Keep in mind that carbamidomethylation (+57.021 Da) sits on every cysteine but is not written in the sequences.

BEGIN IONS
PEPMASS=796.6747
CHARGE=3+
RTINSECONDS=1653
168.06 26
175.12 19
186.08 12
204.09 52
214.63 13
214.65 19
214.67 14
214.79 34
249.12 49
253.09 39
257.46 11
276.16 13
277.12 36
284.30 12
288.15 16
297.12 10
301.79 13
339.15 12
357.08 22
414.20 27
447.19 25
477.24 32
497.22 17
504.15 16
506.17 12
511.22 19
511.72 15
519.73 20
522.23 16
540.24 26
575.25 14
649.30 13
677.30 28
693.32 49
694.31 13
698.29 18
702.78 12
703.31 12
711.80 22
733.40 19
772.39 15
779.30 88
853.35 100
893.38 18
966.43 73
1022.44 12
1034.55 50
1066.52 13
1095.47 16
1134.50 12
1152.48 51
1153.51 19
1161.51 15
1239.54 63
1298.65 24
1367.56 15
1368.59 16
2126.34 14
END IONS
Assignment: HDSSLHTDQQSGELCSESSQR [confident]
Mods: only the fixed ones | Molecular formula: C92H146N32O41S | Backbone bonds with an ion: 13 of 20 | Source protein: A-kinase anchor protein 9 (Akap9, Q70FJ1) | Position in protein: 45-65 | Organism: Mus musculus | Order not fixed by the main ion series: H1-D2, S3-L5, T7-D8, S16-E17, S18-Q20
Peaks accounted for:
- 175.12: y1
- 253.09: b2
- 288.15: SSL internal
- 339.15: b6(2+)
- 447.19: b8(2+)
- 477.24: y4
- 511.22: b9(2+)
- 522.23: b5-H2O
- 540.24: b5
- 575.25: b10(2+)
- 649.30: a6
- 677.30: b6
- 693.32: y6
- 702.78: b13-H2O(2+)
- 711.80: b13(2+)
- 853.35: y7
- 893.38: b8
- 966.43: y8
- 1095.47: y9
- 1134.50: y10-H2O
- 1152.48: y10
- 1239.54: y11
- 1367.56: y12

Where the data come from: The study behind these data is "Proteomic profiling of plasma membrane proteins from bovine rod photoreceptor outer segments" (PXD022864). Organisms in this study: Bos taurus and Mus musculus. The peptides come from proteins digested with trypsin. Spectra from Q Exactive HF, fragmentation method HCD.